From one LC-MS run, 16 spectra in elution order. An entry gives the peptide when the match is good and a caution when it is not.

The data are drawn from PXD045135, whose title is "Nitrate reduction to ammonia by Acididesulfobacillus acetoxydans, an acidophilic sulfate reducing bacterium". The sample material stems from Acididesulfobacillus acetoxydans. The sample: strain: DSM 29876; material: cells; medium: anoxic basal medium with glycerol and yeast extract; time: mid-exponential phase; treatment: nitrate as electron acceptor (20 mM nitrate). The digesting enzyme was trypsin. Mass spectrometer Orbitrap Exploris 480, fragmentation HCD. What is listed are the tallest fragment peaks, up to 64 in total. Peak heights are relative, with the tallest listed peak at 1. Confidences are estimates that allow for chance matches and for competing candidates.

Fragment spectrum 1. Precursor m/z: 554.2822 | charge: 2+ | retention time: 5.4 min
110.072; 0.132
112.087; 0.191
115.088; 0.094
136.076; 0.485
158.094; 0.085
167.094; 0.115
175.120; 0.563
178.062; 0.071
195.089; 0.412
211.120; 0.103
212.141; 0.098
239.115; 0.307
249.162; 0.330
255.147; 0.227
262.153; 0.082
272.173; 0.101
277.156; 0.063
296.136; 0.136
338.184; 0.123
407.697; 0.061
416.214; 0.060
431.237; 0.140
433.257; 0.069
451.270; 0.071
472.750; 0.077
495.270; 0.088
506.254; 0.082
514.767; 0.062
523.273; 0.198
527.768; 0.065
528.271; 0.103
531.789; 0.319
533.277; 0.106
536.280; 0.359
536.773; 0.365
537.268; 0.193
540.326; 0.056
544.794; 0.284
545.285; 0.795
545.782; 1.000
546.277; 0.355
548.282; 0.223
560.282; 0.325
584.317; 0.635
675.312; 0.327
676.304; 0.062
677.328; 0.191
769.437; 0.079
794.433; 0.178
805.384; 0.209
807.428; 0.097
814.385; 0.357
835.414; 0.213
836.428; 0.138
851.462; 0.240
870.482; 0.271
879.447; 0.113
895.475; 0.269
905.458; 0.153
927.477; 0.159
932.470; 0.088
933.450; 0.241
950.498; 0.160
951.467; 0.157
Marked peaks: 175.120: y(1) +R, 431.237: y(3) +QQ, 560.282: y(4) +E, 675.312: y(5) +D, 416.214: y(6)^2 +R, 472.750: y(7)^2 +L, 277.156: b(2) +YL, 433.257: b(3) +R, 548.282: b(4) +D, 677.328: b(5) +E, 805.384: b(6) +Q, 933.450: b(7) +Q, 158.094: y(1)-NH3, 814.385: y(6)-NH3, 407.697: y(6)-NH3^2, 927.477: y(7)-NH3, 249.162: a(2), 545.285: p-H2O^2, 112.087: immonium R-NH3, 136.076: immonium Y, 545.782: p-H2O^2 iso1
Possible identities:
1. YLRDEQQR (99%)

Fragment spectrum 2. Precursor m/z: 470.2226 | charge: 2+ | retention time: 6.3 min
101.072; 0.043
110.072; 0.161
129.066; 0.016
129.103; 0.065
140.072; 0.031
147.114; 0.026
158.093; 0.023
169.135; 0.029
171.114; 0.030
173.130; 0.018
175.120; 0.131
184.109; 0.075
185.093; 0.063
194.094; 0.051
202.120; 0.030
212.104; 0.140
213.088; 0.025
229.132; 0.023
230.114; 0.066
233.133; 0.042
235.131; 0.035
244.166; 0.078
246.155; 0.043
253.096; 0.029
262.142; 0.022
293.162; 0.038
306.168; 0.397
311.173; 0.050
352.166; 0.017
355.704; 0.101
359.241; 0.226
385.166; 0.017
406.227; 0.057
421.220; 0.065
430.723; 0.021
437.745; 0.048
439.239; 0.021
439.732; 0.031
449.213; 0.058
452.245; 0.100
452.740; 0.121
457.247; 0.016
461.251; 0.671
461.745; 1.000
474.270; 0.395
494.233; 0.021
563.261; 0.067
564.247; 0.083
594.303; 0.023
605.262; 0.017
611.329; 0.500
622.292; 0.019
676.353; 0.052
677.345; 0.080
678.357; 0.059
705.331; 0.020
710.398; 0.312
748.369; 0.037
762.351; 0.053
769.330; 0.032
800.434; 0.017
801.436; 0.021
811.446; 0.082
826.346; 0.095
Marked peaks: 147.114: y(1) +K, 262.142: y(2) +D, 494.233: y(4) +TM, 622.292: y(5) +Q, 769.330: y(6) +M(ox), 385.166: y(6)^2, 826.346: y(7) +G, 171.114: b(2) +LG, 129.103: y(1)-H2O, 605.262: y(5)-NH3, 705.331: y(6)-CH4SO, 762.351: y(7)-CH4SO, 101.072: immonium Q
Possible identities:
1. LGM(ox)QTMDK (90%)

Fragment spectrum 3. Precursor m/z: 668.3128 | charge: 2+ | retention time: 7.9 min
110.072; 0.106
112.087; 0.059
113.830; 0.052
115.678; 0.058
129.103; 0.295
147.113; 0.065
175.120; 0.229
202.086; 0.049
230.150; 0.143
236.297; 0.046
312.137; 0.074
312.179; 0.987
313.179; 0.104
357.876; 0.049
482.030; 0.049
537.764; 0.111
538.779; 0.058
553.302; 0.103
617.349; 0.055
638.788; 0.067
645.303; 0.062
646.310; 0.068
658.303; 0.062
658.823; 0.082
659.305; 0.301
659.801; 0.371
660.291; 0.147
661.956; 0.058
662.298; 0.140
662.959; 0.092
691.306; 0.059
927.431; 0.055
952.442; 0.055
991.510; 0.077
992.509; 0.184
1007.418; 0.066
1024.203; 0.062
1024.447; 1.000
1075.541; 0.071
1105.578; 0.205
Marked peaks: 175.120: y(1) +R, 312.179: y(2) +H, 645.303: b(5), 1024.447: b(8) +TYD, 1007.418: b(8)-NH3, 659.305: p-H2O^2, 659.801: p-NH3^2, 110.072: immonium H, 112.087: immonium R-NH3
Possible identities:
1. REMVETYDHR (90%)

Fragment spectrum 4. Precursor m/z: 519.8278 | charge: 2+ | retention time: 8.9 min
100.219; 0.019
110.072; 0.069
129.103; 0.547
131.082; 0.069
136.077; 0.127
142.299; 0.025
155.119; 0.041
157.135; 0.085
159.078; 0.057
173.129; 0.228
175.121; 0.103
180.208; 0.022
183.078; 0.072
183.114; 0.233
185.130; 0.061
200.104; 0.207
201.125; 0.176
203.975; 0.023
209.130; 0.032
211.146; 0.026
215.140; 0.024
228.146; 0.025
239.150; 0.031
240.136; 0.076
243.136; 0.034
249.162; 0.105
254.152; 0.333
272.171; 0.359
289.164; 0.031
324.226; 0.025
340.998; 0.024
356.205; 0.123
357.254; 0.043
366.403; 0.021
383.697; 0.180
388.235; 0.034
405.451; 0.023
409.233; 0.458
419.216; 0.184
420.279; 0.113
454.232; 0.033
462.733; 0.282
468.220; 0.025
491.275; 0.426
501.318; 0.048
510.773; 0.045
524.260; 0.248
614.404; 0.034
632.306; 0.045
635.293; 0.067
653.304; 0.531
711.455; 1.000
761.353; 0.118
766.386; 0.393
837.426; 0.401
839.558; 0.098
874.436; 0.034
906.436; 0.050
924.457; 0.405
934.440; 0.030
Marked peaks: 175.121: y(1) +R, 289.164: y(3) +GG, 388.235: y(4) +V, 501.318: y(5) +I, 614.404: y(6) +L, 711.455: y(7) +P, 839.558: y(8) +K, 420.279: y(8)^2, 200.104: b(2) +AQ, 183.078: b(2)-NH3
Possible identities:
1. AQKPLIVGGR (99%)
Looks chimeric with: LSALEDHPR [z=2] - 201.125: b(2), 272.171: y(2), 409.233: y(3), 524.260: y(4), 653.304: y(5), 766.386: y(6), 837.426: y(7), 924.457: y(8)

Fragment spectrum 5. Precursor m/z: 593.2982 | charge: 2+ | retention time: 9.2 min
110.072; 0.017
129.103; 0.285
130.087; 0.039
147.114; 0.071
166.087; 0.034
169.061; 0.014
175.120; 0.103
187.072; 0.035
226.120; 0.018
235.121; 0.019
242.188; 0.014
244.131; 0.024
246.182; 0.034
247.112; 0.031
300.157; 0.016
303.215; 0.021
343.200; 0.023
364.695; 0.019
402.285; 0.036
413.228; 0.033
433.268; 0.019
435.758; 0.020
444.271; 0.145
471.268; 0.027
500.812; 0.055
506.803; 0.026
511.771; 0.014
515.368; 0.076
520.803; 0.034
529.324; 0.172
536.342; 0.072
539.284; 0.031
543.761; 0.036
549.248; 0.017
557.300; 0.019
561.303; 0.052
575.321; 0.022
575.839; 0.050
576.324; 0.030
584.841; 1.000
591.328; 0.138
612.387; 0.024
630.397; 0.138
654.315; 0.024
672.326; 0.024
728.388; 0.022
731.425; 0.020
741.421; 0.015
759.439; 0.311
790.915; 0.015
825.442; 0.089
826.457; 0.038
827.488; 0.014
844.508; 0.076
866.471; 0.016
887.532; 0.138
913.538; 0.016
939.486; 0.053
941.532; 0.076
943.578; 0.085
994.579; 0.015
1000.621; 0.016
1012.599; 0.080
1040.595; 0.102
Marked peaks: 175.120: y(1) +R, 591.328: y(5), 728.388: y(6) +H, 364.695: y(6)^2, 825.442: y(7) +P, 413.228: y(7)^2, 939.486: y(8) +N, 543.761: y(9)^2 +M(ox), 247.112: b(2) +VM(ox), 561.303: p-CH4SO^2, 110.072: immonium H
Possible identities:
1. VM(ox)NPHPFTAR (90%)
Looks chimeric with: DKVLRPTMVK [z=2] - 147.114: y(1), 244.131: b(2), 246.182: y(2), 343.200: b(3), 575.321: y(5), 612.387: b(5), 731.425: y(6), 844.508: y(7), 941.532: b(8), 943.578: y(8), 1040.595: b(9)

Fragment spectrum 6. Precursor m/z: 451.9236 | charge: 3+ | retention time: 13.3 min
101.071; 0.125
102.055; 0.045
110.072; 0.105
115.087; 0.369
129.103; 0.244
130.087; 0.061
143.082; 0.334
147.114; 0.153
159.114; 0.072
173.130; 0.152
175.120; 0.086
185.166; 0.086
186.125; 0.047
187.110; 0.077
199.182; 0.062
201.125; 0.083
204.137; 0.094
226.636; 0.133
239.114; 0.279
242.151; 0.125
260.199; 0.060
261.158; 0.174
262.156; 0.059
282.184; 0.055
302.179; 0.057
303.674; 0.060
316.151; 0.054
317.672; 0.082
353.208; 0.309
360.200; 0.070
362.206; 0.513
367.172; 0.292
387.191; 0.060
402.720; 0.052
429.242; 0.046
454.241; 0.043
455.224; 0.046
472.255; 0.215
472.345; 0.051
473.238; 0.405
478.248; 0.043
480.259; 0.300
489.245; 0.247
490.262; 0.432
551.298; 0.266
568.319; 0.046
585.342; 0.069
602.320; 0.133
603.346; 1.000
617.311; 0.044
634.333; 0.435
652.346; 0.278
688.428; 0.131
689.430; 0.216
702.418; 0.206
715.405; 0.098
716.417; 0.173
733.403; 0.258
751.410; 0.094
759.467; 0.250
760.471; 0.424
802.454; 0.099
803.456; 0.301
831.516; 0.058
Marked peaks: 147.114: y(1) +K, 204.137: y(2) +G, 261.158: y(3) +G, 362.206: y(4) +T, 490.262: y(5) +Q, 603.346: y(6) +L, 302.179: y(6)^2, 702.418: y(7) +V, 803.456: y(8) +T, 239.114: b(2) +TH, 367.172: b(3) +Q, 480.259: b(4) +L, 551.298: b(5) +A, 652.346: b(6) +T, 751.410: b(7) +V, 129.103: y(1)-H2O, 130.087: y(1)-NH3, 186.125: y(2)-H2O, 187.110: y(2)-NH3, 472.255: y(5)-H2O, 473.238: y(5)-NH3, 585.342: y(6)-H2O, 429.242: y(9)-NH3^2, 634.333: b(6)-H2O, 317.672: b(6)-H2O^2, 733.403: b(7)-H2O, 173.130: internal TV-CO, 201.125: internal TV, 242.151: internal QL, 101.071: immonium Q, 110.072: immonium H
Possible identities:
1. THQLATVLQTGGK (99%)

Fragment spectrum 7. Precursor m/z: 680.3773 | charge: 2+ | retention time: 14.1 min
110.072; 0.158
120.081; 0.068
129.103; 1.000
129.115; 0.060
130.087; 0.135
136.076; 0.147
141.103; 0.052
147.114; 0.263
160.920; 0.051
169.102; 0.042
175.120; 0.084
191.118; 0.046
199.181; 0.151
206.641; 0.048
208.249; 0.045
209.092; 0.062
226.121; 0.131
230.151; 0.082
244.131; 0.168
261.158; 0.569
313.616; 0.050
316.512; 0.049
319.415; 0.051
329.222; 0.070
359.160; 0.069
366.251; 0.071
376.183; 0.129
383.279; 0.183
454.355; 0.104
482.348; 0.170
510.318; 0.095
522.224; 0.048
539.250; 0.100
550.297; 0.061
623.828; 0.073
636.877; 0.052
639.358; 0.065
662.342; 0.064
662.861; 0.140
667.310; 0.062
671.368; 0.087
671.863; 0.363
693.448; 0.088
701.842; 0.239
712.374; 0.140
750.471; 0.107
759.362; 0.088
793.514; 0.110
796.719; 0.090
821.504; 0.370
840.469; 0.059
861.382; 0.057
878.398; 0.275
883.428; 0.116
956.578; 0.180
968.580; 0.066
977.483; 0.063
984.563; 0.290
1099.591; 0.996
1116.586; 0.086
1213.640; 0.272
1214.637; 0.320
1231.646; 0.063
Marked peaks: 147.114: y(1) +K, 261.158: y(2) +N, 376.183: y(3) +D, 539.250: y(4) +Y, 667.310: y(6) +GA, 878.398: y(8) +PN, 977.483: y(9) +V, 623.828: y(11)^2 +IR, 383.279: b(3) +LIR, 482.348: b(4) +V, 693.448: b(6) +PN, 750.471: b(7) +G, 821.504: b(8) +A, 984.563: b(9) +Y, 1099.591: b(10) +D, 550.297: b(10)^2, 1213.640: b(11) +N, 129.103: y(1)-H2O, 130.087: y(1)-NH3, 244.131: y(2)-NH3, 359.160: y(3)-NH3, 522.224: y(4)-NH3, 861.382: y(8)-NH3, 366.251: b(3)-NH3, 199.181: a(2), 454.355: a(4), 793.514: a(8), 956.578: a(9), 671.368: p-H2O^2, 671.863: p-NH3^2, 129.115: immonium R, 136.076: immonium Y, 1214.637: b(11) iso1
Possible identities:
1. LIRVPNGAYDNK (99%)

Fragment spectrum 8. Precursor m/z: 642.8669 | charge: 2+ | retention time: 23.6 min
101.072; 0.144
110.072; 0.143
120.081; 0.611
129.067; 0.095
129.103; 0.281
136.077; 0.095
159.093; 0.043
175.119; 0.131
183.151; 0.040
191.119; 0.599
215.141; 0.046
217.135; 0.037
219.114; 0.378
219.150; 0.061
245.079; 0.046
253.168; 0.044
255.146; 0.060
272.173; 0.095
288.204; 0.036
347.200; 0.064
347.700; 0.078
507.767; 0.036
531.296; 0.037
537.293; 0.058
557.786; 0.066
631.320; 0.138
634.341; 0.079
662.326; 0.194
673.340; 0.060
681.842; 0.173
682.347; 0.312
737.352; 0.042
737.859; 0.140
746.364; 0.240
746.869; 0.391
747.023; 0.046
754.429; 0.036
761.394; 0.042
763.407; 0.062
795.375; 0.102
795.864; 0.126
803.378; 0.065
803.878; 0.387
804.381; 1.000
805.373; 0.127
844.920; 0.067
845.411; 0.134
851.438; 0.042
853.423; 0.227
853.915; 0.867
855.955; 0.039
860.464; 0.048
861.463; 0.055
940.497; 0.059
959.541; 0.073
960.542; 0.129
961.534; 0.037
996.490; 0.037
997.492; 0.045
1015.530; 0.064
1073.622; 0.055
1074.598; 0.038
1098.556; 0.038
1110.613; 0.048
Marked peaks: 175.119: y(1) +R, 531.296: y(4) +WLG, 1015.530: y(9), 754.429: b(7), 940.497: b(8) +W, 1110.613: b(10) +LG, 253.168: b(2)-NH3, 634.341: p-NH3^2, 101.072: immonium Q, 159.093: immonium W
Possible identities:
1. LREGVQAWLGR (90%)

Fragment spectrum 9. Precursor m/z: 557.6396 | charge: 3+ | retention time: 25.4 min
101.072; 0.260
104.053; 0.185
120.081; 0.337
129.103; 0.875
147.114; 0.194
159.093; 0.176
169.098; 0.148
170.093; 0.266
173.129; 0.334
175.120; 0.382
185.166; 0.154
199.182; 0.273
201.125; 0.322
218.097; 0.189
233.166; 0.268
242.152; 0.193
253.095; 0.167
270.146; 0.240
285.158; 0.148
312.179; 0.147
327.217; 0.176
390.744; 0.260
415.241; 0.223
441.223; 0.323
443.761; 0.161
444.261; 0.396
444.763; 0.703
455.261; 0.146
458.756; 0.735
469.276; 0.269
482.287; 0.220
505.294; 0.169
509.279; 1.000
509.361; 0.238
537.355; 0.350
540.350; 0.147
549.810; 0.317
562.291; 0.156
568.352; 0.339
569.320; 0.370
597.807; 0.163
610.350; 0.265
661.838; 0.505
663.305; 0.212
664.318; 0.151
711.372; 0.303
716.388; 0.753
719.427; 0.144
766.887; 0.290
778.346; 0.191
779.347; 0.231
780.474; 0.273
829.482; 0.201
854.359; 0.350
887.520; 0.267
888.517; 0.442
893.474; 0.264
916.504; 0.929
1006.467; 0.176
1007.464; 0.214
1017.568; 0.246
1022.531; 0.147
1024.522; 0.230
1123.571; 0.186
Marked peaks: 175.120: y(1) +R, 778.346: y(6), 1006.467: y(8) +DL, 327.217: b(3) +RLG, 537.355: b(5) +PI, 780.474: b(7) +KD, 390.744: b(7)^2, 610.350: b(11)-NH3^2, 509.361: a(5), 104.053: immonium M, 1007.464: y(8) iso1
Possible identities:
1. RLGPIKDLDLDMER (90%)
Looks chimeric with: LAGGVAVIQVGAATETEMKEKK [z=4] - 147.114: y(1), 242.152: b(3), 568.352: b(7), 1022.531: y(8), 1123.571: y(9)

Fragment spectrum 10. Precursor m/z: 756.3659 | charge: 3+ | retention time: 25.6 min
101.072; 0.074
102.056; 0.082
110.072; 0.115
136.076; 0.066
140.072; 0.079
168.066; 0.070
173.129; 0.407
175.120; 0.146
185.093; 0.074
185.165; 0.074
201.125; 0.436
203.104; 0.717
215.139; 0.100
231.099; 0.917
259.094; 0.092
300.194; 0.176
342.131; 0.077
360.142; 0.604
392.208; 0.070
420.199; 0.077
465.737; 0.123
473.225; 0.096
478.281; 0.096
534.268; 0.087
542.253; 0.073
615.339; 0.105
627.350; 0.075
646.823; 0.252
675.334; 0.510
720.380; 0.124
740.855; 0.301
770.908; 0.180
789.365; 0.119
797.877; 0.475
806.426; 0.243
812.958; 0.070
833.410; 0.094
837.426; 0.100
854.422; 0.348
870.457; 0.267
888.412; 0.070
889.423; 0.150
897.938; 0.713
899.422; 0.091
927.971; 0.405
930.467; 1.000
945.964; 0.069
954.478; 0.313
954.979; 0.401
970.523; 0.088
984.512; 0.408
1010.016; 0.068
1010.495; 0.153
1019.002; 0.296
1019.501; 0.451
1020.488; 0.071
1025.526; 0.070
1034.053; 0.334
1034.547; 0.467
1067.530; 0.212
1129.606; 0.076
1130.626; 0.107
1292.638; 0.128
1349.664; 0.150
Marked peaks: 175.120: y(1) +R, 478.281: y(4) +GVF, 615.339: y(5) +H, 833.410: y(7) +SM, 930.467: y(8) +P, 465.737: y(8)^2, 1067.530: y(9) +H, 534.268: y(9)^2, 1292.638: y(11) +PQ, 646.823: y(11)^2, 1349.664: y(12) +G, 675.334: y(12)^2, 740.855: y(13)^2 +M, 797.877: y(14)^2 +N, 854.422: y(15)^2 +L, 897.938: y(16)^2 +S, 954.478: y(17)^2 +L, 1019.002: y(18)^2 +E, 231.099: b(2) +TE, 360.142: b(3) +E, 473.225: b(4) +L, 789.365: y(14)-NH3^2, 889.423: y(16)-NH3^2, 945.964: y(17)-NH3^2, 1010.495: y(18)-NH3^2, 342.131: b(3)-H2O, 542.253: b(5)-H2O, 203.104: a(2), 173.129: internal LS-CO, 185.093: internal PS, 201.125: internal LS, 259.094: internal EE, 420.199: internal GPQH, 101.072: immonium Q, 102.056: immonium E, 110.072: immonium H, 954.979: y(17)^2 iso1, 1019.501: y(18)^2 iso1
Possible identities:
1. TEELSLNMGPQHPSMHGVFR (99%)

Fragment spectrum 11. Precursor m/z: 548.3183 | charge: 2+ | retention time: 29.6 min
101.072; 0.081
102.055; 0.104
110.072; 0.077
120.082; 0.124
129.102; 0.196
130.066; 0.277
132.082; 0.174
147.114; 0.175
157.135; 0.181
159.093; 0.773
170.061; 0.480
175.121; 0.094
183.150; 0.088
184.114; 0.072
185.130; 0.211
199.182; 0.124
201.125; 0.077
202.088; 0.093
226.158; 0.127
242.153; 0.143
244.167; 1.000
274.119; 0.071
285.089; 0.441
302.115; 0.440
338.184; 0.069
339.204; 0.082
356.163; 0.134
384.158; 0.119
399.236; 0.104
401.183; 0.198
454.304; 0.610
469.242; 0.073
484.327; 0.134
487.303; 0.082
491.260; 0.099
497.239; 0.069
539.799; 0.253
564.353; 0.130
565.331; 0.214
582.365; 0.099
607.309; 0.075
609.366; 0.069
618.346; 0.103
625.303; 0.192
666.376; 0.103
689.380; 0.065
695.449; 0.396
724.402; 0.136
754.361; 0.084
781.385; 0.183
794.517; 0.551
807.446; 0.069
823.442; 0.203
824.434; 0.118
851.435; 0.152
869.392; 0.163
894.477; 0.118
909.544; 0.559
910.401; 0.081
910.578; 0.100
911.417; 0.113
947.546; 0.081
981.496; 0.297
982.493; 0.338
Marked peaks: 147.114: y(1) +K, 244.167: y(2) +P, 454.304: y(4) +PL, 582.365: y(5) +Q, 695.449: y(6) +L, 794.517: y(7) +V, 909.544: y(8) +D, 302.115: b(2) +WD, 401.183: b(3) +V, 129.102: y(1)-H2O, 226.158: y(2)-H2O, 625.303: b(5)-NH3, 274.119: a(2), 539.799: p-NH3^2, 242.153: internal LQ, 339.204: internal LQP, 101.072: immonium Q, 159.093: immonium W
Possible identities:
1. WDVLQPLPK (99%)

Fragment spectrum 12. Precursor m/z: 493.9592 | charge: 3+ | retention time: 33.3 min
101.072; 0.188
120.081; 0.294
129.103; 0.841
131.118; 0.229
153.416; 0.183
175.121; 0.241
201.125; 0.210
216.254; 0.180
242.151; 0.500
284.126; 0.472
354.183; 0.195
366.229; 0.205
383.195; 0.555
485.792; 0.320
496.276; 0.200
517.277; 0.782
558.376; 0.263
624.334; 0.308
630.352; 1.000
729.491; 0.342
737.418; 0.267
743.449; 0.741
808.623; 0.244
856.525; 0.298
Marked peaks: 175.121: y(1) +R, 517.277: y(4) +ENV, 630.352: y(5) +L, 743.449: y(6) +L, 856.525: y(7) +L, 242.151: b(2) +LQ, 624.334: b(6), 737.418: b(7) +L, 284.126: internal PGE, 383.195: internal PGEV, 496.276: internal PGEVL, 101.072: immonium Q
Possible identities:
1. LQPGEVLLLENVR (99%)

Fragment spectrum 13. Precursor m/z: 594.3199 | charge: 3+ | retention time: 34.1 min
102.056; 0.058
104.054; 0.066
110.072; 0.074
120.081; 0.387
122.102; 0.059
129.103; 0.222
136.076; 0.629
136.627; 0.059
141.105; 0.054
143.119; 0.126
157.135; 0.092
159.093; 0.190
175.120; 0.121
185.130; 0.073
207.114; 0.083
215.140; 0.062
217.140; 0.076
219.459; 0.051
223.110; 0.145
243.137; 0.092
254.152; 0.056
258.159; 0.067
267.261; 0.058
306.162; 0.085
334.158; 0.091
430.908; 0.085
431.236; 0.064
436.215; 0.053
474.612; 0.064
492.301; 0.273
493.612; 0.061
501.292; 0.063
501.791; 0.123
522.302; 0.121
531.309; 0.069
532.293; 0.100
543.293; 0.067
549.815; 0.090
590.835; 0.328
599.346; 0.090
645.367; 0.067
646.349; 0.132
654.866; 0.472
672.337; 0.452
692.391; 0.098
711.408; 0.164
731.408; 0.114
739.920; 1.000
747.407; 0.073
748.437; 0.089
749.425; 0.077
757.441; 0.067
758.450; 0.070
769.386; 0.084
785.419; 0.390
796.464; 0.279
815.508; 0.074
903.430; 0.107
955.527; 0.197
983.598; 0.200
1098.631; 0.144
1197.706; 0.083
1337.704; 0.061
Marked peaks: 815.508: y(7), 983.598: y(9) +PA, 492.301: y(9)^2, 1098.631: y(10) +D, 549.815: y(10)^2, 1197.706: y(11) +V, 599.346: y(11)^2, 692.391: y(12)^2 +W, 129.103: y(1)-H2O, 590.835: y(11)-NH3^2, 223.110: a(2), 102.056: immonium E, 120.081: immonium F, 136.076: immonium Y, 159.093: immonium W
Possible identities:
1. YSFWVDPAANKIEIK (90%)
Looks chimeric with: VRDTAELLGIQHLLERPPYR [z=4] - 175.120: y(1), 532.293: y(4), 543.293: b(5), 672.337: b(6), 785.419: b(7), 955.527: b(9)

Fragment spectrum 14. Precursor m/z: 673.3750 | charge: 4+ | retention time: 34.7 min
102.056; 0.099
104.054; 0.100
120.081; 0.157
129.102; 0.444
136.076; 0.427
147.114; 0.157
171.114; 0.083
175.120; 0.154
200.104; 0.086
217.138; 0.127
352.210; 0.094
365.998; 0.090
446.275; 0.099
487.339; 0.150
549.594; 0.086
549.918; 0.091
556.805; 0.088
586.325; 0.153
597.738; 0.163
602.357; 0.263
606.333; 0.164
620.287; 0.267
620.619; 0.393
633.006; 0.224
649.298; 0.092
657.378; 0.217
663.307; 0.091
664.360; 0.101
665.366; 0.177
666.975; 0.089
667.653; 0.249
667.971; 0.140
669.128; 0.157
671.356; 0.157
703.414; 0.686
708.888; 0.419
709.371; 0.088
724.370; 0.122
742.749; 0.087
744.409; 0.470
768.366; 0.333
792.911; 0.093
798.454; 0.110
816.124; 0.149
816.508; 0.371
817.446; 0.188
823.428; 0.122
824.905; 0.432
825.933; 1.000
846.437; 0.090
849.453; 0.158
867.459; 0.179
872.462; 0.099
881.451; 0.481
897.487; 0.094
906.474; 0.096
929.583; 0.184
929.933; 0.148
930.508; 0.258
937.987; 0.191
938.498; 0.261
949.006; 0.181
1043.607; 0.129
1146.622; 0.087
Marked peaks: 175.120: y(1) +R, 487.339: y(4) +LAK, 602.357: y(5) +D, 703.414: y(6) +T, 352.210: y(6)^2, 816.508: y(7) +L, 929.583: y(8) +L, 768.366: b(13)^2, 824.905: b(14)^2 +L, 881.451: b(15)^2 +L, 937.987: b(16)^2 +L, 657.378: p-CH4SO^4, 104.054: immonium M
Possible identities:
1. M(ox)LMTKDDLTRDQALLLLTDLAKR (55%)
2. MLM(ox)TKDDLTRDQALLLLTDLAKR (35%)
The fragments leave the site open.

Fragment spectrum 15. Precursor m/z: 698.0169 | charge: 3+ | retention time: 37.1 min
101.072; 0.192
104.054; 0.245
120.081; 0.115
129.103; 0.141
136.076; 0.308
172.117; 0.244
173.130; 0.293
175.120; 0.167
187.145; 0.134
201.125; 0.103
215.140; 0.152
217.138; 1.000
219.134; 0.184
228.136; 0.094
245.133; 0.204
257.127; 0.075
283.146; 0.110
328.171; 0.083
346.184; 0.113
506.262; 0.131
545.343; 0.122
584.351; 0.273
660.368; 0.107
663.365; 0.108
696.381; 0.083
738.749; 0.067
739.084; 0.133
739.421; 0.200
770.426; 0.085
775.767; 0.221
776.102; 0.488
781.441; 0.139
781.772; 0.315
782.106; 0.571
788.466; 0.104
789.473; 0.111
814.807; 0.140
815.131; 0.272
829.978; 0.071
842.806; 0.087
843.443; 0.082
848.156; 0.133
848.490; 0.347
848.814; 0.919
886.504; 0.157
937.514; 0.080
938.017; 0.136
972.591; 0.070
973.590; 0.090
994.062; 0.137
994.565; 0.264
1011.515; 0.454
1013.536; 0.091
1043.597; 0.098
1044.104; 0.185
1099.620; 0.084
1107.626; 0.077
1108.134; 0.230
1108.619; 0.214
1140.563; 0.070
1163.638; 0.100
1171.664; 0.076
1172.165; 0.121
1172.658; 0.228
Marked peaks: 175.120: y(1) +R, 1011.515: y(8), 506.262: y(8)^2, 1140.563: y(9) +E, 215.140: b(2) +LT, 187.145: a(2), 104.054: immonium M, 120.081: immonium F, 136.076: immonium Y
Possible identities:
1. LTYFELNAEPAFMDKFR (90%)
Looks chimeric with: MITVQQVITDRDTLAQALKDKIER [z=4] - 245.133: b(2), 346.184: b(3), 545.343: y(4), 660.368: y(5), 788.466: y(6), 972.591: y(8)

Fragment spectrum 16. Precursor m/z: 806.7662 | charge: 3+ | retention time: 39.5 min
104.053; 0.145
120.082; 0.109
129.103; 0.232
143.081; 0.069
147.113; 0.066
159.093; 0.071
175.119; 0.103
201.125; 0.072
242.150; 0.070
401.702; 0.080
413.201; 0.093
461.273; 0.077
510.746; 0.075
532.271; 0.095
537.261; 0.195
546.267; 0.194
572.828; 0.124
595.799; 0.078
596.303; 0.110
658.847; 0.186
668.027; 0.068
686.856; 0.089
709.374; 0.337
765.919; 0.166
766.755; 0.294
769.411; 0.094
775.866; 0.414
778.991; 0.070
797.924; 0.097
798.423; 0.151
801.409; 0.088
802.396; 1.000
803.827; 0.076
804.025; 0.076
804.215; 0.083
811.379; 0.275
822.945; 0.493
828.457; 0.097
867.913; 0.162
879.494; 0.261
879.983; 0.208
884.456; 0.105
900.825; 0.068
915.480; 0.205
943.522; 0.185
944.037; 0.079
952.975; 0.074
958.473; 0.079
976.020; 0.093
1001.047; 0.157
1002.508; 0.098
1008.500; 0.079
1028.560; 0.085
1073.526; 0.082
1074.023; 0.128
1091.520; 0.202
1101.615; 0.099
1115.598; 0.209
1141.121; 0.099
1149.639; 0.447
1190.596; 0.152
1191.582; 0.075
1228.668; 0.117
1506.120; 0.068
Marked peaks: 147.113: y(1) +K, 461.273: y(4) +SVQ, 802.396: y(7) +PED, 401.702: y(7)^2, 915.480: y(8) +L, 1028.560: y(9) +L, 1115.598: y(10) +S, 1228.668: y(11) +I, 510.746: b(9)^2, 1091.520: b(10) +A, 546.267: b(10)^2, 1190.596: b(11) +V, 595.799: b(11)^2, 129.103: y(1)-H2O, 1073.526: b(10)-H2O, 537.261: b(10)-H2O^2, 686.856: b(13)-H2O^2, 104.053: immonium M, 596.303: b(11)^2 iso1
Possible identities:
1. MQVKDIMSSAVISLLPEDSVQK (90%)